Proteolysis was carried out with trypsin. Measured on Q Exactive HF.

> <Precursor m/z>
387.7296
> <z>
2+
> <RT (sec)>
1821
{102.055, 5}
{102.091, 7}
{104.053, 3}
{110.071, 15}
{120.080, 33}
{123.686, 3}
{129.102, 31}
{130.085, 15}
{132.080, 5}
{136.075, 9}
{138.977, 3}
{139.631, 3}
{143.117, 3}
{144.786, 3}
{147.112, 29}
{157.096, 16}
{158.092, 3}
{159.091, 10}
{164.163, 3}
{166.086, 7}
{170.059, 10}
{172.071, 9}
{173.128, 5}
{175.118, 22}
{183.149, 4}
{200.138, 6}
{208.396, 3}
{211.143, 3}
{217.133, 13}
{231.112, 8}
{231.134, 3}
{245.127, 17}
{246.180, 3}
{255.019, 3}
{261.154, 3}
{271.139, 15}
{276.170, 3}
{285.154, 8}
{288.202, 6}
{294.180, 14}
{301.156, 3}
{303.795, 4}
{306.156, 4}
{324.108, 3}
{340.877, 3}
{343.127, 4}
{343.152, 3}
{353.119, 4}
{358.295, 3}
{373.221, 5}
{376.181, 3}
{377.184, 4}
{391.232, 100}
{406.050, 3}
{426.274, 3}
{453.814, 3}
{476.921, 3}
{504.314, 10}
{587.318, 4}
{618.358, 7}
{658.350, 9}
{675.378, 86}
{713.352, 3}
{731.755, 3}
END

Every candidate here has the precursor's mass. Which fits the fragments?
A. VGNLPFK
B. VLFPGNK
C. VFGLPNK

A, i.e. VGNLPFK.

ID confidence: almost certain
Peak annotations: 120.080 (immonium F), 129.102 (a2+), 130.085 (y1-NH3+), 147.112 (y1+), 157.096 (b2+), 172.071 (int. GN), 183.149 (int. LP-CO), 211.143 (int. LP), 217.133 (int. PF-CO), 245.127 (int. PF), 271.139 (b3+), 276.170 (y2-H2O+), 285.154 (int. GNL), 294.180 (y2+), 373.221 (y3-H2O+), 391.232 (y3+), 504.314 (y4+), 618.358 (y5+), 658.350 (y6-NH3+), 675.378 (y6+)